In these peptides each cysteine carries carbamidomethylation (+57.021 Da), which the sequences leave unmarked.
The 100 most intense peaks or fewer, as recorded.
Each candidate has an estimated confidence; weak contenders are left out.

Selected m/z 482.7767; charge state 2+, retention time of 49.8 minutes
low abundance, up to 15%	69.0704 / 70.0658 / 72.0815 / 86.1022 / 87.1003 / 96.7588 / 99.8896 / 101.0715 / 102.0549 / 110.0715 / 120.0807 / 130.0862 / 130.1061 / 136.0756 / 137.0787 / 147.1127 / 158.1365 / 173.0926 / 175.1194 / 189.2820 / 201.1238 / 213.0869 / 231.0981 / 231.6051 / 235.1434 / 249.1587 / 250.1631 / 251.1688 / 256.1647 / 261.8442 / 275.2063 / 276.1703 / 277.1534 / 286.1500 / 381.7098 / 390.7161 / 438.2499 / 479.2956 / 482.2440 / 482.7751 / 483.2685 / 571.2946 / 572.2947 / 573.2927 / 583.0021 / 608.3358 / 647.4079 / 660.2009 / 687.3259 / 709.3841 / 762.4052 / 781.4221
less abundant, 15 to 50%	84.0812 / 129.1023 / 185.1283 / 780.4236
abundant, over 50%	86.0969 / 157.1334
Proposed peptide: AIATEGFKK (confidence 99%)
PTMs: none
Molecular formula: C44H73N11O13
Theoretical neutral mass: 963.5389 Da
Error: -0.1 ppm
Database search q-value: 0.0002
Order taken from the database: A1-I2, G6-F7
Annotated peaks: 147.11 y1+, 275.21 y2+, 479.30 y4+, 608.34 y5+, 709.38 y6+, 780.42 y7+, 390.72 y7++, 185.13 b2+, 256.16 b3+, 129.10 y1-H2O+, 130.09 y1-NH3+, 762.41 y7-H2O+, 381.71 y7-H2O++, 438.25 y8-H2O++, 157.13 a2+, 482.78 parent++, 173.09 internal AT, 213.09 internal TE-H2O, 231.10 internal TE, 276.17 internal FK, 84.08 imm K-NH3, 86.10 imm L/I, 102.05 imm E, 120.08 imm F, 87.10 imm L/I 13C, 130.11 y1-H2O+ 13C, 158.14 a2+ 13C, 781.42 y7+ 13C

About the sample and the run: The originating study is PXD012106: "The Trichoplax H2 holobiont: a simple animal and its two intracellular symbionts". Origin (species): Trichoplax sp. H2. Sample conditions: material: whole animals. Peptides were produced with trypsin as the protease. Note that the data were acquired on Q Exactive with HCD fragmentation.